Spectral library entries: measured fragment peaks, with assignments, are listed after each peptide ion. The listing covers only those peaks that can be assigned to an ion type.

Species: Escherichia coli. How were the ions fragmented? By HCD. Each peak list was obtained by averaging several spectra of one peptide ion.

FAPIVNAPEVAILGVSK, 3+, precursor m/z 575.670
120.081	100	immonium F
129.103	38	y1-H2O
130.087	14	y1-NH3
141.102	4	internal AP-CO
147.113	23	y1
157.134	46	internal AI-CO
169.097	7	internal AP
183.150	44	internal PI-CO
185.129	22	internal AI
186.088	4	internal NA
191.118	34	a2
199.108	17	internal PE-CO
199.181	9	internal IL-CO
201.124	14	internal EV-CO
211.145	40	internal PI
214.118	8	internal VN
219.113	19	b2
226.119	8	internal GVS-H2O
227.103	37	internal PE
227.176	6	internal IL
229.118	5	internal EV
234.146	32	y2
244.130	6	internal GVS
282.182	6	internal API
285.156	7	internal VNA
298.140	4	internal APE
310.213	17	internal PIV
316.165	8	b3
326.171	14	internal PEV
390.236	43	y4
424.256	17	internal PIVN
429.250	10	b4
503.321	45	y5
506.807	15	y10++
616.405	35	y6
642.365	11	b6
687.442	54	y7
713.399	12	b7
786.512	30	y8
915.551	14	y9
939.493	6	b9
1012.604	23	y10
Match confidence: 99%

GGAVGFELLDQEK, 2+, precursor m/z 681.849
101.071	15	immonium Q
102.055	13	immonium E
115.050	8	b2
120.081	54	immonium F
129.102	39	y1-H2O
130.086	16	y1-NH3
147.113	29	y1
158.093	10	a3
186.087	100	b3
257.161	30	a4
258.145	13	y2-H2O
276.156	13	y2
285.157	8	b4
334.140	37	internal GFE
357.178	20	internal LDQ
373.137	8	internal DQE
386.204	17	y3-H2O
387.189	30	y3-NH3
390.205	8	internal FEL
404.215	18	y3
447.224	17	internal GFEL
519.241	44	y4
632.326	31	y5
745.410	24	y6
874.453	19	y7
1021.524	12	y8
1078.543	40	y9
Match confidence: 99%

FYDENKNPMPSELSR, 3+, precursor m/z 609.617
136.076	25	immonium Y
175.119	16	y1
283.143	21	a2
311.139	3	b2
344.683	9	y6++
375.237	4	y3
456.198	4	b7++
591.312	14	y5
670.348	3	y6-H2O
671.337	3	y6-NH3
688.361	100	y6
911.394	22	b7
916.448	13	y8
1030.495	4	y9
Match confidence: 99%

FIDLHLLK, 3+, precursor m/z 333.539
74.061	1	y1++
84.081	14	immonium K-NH3
86.097	69	immonium L/I
88.040	2	immonium D
110.072	13	immonium H
120.081	100	immonium F
129.102	11	y1-H2O
130.086	10	y1-NH3
147.113	13	y1
233.165	11	a2
255.674	2	y4++
260.197	3	y2
312.215	2	y5++
366.177	8	internal DLH
369.729	3	y6++
373.281	4	y3
510.340	5	y4
623.424	3	y5
738.451	7	y6
Match confidence: 99%

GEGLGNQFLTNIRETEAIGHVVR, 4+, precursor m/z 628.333
175.120	16	y1
187.072	46	b2
226.083	14	b3-H2O
233.166	10	internal FL-CO
243.110	9	internal NQ
244.094	59	b3
248.140	5	internal QF-CO
255.662	13	y4++
261.160	5	internal FL
274.188	7	y2
276.135	4	internal QF
284.172	14	y5++
300.131	15	internal GNQ
340.715	7	y6++
342.180	5	internal GLGN
357.178	4	b4
373.258	13	y3
376.233	6	y7++
384.234	52	internal NIR
390.178	4	internal NQF
447.200	6	internal GNQF
510.316	13	y4
532.296	15	y14+++
567.338	50	y5
569.990	16	y15+++
619.013	14	y16+++
624.083	4	precursor-NH3++++
633.851	12	y11++
680.424	13	y6
690.395	11	y12++
718.722	5	y19+++
747.417	27	y13++
751.453	18	y7
788.932	4	y14-H2O++
789.430	7	y14-NH3++
797.940	100	y14++
845.471	6	y15-H2O++
845.974	7	y15-NH3++
854.482	96	y15++
880.504	7	y8
919.507	6	y16-NH3++
928.017	91	y16++
981.549	4	y9
983.535	15	y17-NH3++
992.047	19	y17++
1069.067	5	y19-NH3++
1077.579	12	y19++
1110.590	4	y10
Match confidence: 99%

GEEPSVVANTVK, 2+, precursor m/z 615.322
102.055	42	immonium E
129.102	32	y1-H2O
130.087	19	y1-NH3
143.118	6	internal VA-CO
147.113	39	y1
157.097	15	internal PS-CO
159.077	68	a2
159.113	16	internal SV-CO
167.082	11	internal PS-H2O
169.097	14	internal SV-H2O
171.113	8	internal VA
185.092	29	internal PS
187.072	100	b2
187.107	7	internal SV
201.123	10	internal TV
216.098	10	internal NT
227.102	7	internal EP
246.181	14	y2
266.150	16	internal PSV-H2O
269.125	7	internal ANT-H2O
284.160	19	internal PSV
287.135	10	internal ANT
298.104	4	b3-H2O
316.114	11	b3
347.229	9	y3
383.229	11	internal PSVV
454.267	6	internal PSVVA
457.769	49	y9++
461.272	17	y4
532.309	49	y5
631.378	62	y6
730.447	27	y7
817.478	47	y8
896.521	6	y9-H2O
897.505	5	y9-NH3
914.531	76	y9
1025.561	6	y10-H2O
Match confidence: 99%